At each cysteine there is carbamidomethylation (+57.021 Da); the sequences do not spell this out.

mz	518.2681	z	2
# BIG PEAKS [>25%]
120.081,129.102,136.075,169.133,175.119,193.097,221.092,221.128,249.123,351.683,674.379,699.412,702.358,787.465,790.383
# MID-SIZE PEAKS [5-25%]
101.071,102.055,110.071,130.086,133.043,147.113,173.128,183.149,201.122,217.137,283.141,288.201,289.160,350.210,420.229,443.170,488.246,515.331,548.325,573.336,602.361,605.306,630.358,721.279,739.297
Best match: GYLPGQCLK
Match probability: 0.99
Calculated mass: 1034.5219 Da
Bonds covered: 6 of 8
Observed mass: 1034.522 Da
Order taken from the database: G1-Y2, C7-L8
Explained peaks:
y1: 147.113
y3: 420.229
y5: 605.306
y6: 702.358
y6++: 351.683
b2: 221.092
b5: 488.246
y1-H2O: 129.102
y1-NH3: 130.086
a2: 193.097
internal PGQ: 283.141
internal PGQC: 443.170
imm Q: 101.071
imm C(cam): 133.043
imm Y: 136.075

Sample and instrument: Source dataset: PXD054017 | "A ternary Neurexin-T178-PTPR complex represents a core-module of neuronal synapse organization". Species in the dataset: Mus musculus and Rattus norvegicus. Sample conditions: material: brain membrane fraction; treatment: none (input membranes); method: Q Exactive HF-X, HCD top25. The protein sample was treated with trypsin for digestion. For these spectra the fragmentation method was HCD.